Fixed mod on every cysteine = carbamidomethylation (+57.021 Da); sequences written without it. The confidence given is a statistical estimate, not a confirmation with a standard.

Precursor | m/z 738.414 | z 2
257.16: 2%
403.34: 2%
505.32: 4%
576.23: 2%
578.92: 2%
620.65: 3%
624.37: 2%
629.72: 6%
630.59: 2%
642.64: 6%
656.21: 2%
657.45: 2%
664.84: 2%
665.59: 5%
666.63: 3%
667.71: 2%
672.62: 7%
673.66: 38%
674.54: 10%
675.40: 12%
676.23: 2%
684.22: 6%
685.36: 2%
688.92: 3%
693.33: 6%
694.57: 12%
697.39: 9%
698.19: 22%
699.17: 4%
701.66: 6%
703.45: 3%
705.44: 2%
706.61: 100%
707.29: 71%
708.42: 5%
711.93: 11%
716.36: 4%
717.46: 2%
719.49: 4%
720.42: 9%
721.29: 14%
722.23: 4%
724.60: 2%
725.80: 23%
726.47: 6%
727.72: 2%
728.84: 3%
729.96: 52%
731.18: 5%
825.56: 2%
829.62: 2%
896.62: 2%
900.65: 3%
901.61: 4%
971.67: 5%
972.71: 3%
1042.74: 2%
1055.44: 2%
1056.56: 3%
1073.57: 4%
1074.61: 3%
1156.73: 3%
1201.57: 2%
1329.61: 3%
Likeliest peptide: M(+15.99)ATNAAAQNAIKKK [0.99]
Modifications: oxidation on M1; Chemical formula: C61H110N20O20S; Monoisotopic mass: 1474.7926 Da; Share of listed intensity explained: 9%; Bond coverage: 9 of 13; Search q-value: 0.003; Species: Mus musculus; Observed mass: 1474.813 Da; Residues whose order the peaks leave open: A2-T3, A7-Q8, N9-I11
Peak identities:
y3 403.34
y6 701.66
y8 900.65
y9 971.67
y10 1042.74
y11 1156.73
y11 2+ 578.92
y13 2+ 664.84
b5 505.32
b6 576.23
b11 1073.57
b12 1201.57
b13 1329.61
y2-H2O 257.16
b11-NH3 1056.56
y9 M+1 972.71

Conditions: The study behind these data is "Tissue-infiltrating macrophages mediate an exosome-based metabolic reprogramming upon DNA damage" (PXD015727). Material from Mus musculus was analysed. Experimental condition: run type: fraction series; material: bone marrow-derived macrophage conditioned medium; medium: serum-free medium; time: 24 hours culture; extract: SDS-PAGE gel slices, in-gel trypsin digest. Digestion: trypsin. Note that the instrument was LTQ Orbitrap. Fragment masses are of low resolution, good to about 0.5 m/z.